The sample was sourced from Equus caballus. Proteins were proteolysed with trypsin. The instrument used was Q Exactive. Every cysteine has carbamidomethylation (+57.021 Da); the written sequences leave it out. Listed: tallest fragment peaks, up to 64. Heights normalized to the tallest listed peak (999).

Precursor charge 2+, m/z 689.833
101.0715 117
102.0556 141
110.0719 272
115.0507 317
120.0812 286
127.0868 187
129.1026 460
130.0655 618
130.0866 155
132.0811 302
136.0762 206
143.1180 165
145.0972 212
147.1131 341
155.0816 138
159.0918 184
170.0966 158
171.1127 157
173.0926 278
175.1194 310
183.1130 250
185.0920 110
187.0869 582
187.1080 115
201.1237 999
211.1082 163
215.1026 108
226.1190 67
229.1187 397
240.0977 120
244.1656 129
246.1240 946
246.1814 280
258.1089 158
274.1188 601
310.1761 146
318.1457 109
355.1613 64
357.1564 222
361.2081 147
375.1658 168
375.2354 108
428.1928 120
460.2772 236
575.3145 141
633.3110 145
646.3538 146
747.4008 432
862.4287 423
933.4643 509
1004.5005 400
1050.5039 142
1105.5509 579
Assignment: SWTAADTAAQ[Deamidated]ISR
Assignment confidence: 98%
Share of listed intensity explained: 38% | Backbone bonds with an ion: 9 of 12 | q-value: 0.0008 | Observed mass: 1377.651 Da
Peak labels:
mz,ion
175.1194,y1+
375.2354,y3+
575.3145,y5+
646.3538,y6+
747.4008,y7+
862.4287,y8+
933.4643,y9+
1004.5005,y10+
1105.5509,y11+
274.1188,b2+
375.1658,b3+
357.1564,b3-H2O+
428.1928,b4-H2O+
246.1240,a2+
258.1089,int. AAD
159.0918,Imm-W